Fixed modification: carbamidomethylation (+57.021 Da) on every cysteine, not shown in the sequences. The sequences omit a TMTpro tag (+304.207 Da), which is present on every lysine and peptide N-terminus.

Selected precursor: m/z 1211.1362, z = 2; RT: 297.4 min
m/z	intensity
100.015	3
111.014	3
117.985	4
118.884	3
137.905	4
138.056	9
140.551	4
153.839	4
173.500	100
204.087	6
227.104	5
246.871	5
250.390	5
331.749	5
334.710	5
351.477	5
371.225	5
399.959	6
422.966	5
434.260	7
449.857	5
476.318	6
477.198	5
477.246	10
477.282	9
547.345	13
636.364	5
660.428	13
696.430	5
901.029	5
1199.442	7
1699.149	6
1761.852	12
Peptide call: ELIPQYLAELQSPEEMAR [uncertain]
Fragment ions:
1761.852,y15+
434.260,b1+
547.345,b2+
660.428,b3+

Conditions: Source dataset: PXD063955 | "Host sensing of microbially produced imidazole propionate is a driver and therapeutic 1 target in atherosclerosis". Biological source: Mus musculus. The proteins were cleaved with trypsin. The instrument was Orbitrap Fusion, and the fragmentation method was HCD.